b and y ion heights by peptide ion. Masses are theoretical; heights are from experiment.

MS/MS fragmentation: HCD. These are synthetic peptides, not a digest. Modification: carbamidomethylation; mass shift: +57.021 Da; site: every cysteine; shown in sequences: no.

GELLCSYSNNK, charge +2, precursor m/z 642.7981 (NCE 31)
Mz = 147.113 | y = 18 | label = y1
Mz = 187.071 | y = 100 | label = b2
Mz = 261.156 | y = 23 | label = y2
Mz = 300.155 | y = 85 | label = b3
Mz = 313.151 | y = 2 | label = y5(2+)
Mz = 375.199 | y = 9 | label = y3
Mz = 413.239 | y = 10 | label = b4
Mz = 436.682 | y = 11 | label = y7(2+)
Mz = 462.231 | y = 39 | label = y4
Mz = 493.224 | y = 23 | label = y8(2+)
Mz = 614.287 | y = 2 | label = y10(2+)
Mz = 625.294 | y = 55 | label = y5
Mz = 660.302 | y = 2 | label = b6
Mz = 712.326 | y = 56 | label = y6
Mz = 823.365 | y = 1 | label = b7
Mz = 872.357 | y = 90 | label = y7
Mz = 910.398 | y = 2 | label = b8
Mz = 985.441 | y = 44 | label = y8
Mz = 1098.525 | y = 9 | label = y9

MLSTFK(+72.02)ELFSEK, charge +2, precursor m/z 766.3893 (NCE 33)
Mz = 147.113 | y = 16 | label = y1
Mz = 245.132 | y = 47 | label = b2
Mz = 276.155 | y = 9 | label = y2
Mz = 332.164 | y = 17 | label = b3
Mz = 363.187 | y = 45 | label = y3
Mz = 510.256 | y = 52 | label = y4
Mz = 550.287 | y = 10 | label = y8(2+)
Mz = 623.340 | y = 37 | label = y5
Mz = 752.383 | y = 53 | label = y6
Mz = 909.439 | y = 13 | label = b7
Mz = 952.499 | y = 58 | label = y7
Mz = 1022.523 | y = 10 | label = b8
Mz = 1099.567 | y = 44 | label = y8
Mz = 1200.615 | y = 36 | label = y9
Mz = 1287.647 | y = 100 | label = y10

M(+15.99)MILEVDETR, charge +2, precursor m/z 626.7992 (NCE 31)
Mz = 175.119 | y = 100 | label = y1
Mz = 276.167 | y = 41 | label = y2
Mz = 279.083 | y = 85 | label = b2
Mz = 392.167 | y = 46 | label = b3
Mz = 405.209 | y = 28 | label = y3
Mz = 505.251 | y = 9 | label = b4
Mz = 520.236 | y = 21 | label = y4
Mz = 619.305 | y = 54 | label = y5
Mz = 748.347 | y = 71 | label = y6
Mz = 861.431 | y = 90 | label = y7
Mz = 974.515 | y = 68 | label = y8

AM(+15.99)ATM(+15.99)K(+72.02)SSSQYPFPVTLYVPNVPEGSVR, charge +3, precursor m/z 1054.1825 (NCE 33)
Mz = 175.119 | y = 24 | label = y1
Mz = 219.080 | y = 5 | label = b2
Mz = 644.336 | y = 23 | label = y6
Mz = 738.316 | y = 5 | label = b6
Mz = 954.500 | y = 100 | label = y9
Mz = 1053.569 | y = 28 | label = y10
Mz = 1216.632 | y = 32 | label = y11
Mz = 1290.534 | y = 11 | label = b11
Mz = 1329.716 | y = 7 | label = y12
Mz = 1430.764 | y = 13 | label = y13
Mz = 1471.734 | y = 6 | label = y26(2+)
Mz = 1626.885 | y = 9 | label = y15

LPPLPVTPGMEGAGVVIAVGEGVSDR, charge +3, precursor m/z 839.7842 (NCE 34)
Mz = 175.119 | y = 33 | label = y1
Mz = 211.144 | y = 11 | label = b2
Mz = 290.146 | y = 6 | label = y2
Mz = 308.197 | y = 16 | label = b3
Mz = 377.178 | y = 14 | label = y3
Mz = 421.281 | y = 26 | label = b4
Mz = 476.246 | y = 6 | label = y4
Mz = 533.268 | y = 34 | label = y5
Mz = 617.402 | y = 19 | label = b6
Mz = 662.310 | y = 19 | label = y6
Mz = 718.450 | y = 30 | label = b7
Mz = 719.332 | y = 100 | label = y7
Mz = 818.400 | y = 61 | label = y8
Mz = 872.524 | y = 5 | label = b9
Mz = 889.437 | y = 76 | label = y9
Mz = 1002.521 | y = 69 | label = y10
Mz = 1101.590 | y = 43 | label = y11
Mz = 1105.578 | y = 6 | label = y23(2+)
Mz = 1132.607 | y = 7 | label = b11
Mz = 1189.629 | y = 13 | label = b12
Mz = 1200.658 | y = 4 | label = y12
Mz = 1257.680 | y = 8 | label = y13
Mz = 1260.666 | y = 9 | label = b13
Mz = 1317.687 | y = 53 | label = b14
Mz = 1385.738 | y = 3 | label = y15
Mz = 1416.755 | y = 24 | label = b15
Mz = 1515.824 | y = 14 | label = b16

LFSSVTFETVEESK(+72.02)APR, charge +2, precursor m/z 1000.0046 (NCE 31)
Mz = 175.119 | y = 100 | label = y1
Mz = 261.160 | y = 62 | label = b2
Mz = 272.172 | y = 84 | label = y2
Mz = 343.209 | y = 56 | label = y3
Mz = 348.192 | y = 16 | label = b3
Mz = 435.224 | y = 17 | label = b4
Mz = 494.259 | y = 14 | label = y8(2+)
Mz = 534.292 | y = 8 | label = b5
Mz = 543.325 | y = 24 | label = y4
Mz = 630.357 | y = 37 | label = y5
Mz = 635.340 | y = 13 | label = b6
Mz = 759.400 | y = 16 | label = y6
Mz = 782.408 | y = 12 | label = b7
Mz = 826.412 | y = 4 | label = y14(2+)
Mz = 828.904 | y = 5 | label = b14(2+)
Mz = 864.422 | y = 9 | label = b15(2+)
Mz = 869.928 | y = 2 | label = y15(2+)
Mz = 888.442 | y = 72 | label = y7
Mz = 912.949 | y = 2 | label = b16(2+)
Mz = 943.463 | y = 2 | label = y16(2+)
Mz = 987.511 | y = 41 | label = y8
Mz = 1012.499 | y = 2 | label = b9
Mz = 1088.558 | y = 44 | label = y9
Mz = 1217.601 | y = 52 | label = y10
Mz = 1364.669 | y = 53 | label = y11
Mz = 1465.717 | y = 62 | label = y12
Mz = 1564.785 | y = 7 | label = y13
Mz = 1651.817 | y = 1 | label = y14
Mz = 1738.849 | y = 6 | label = y15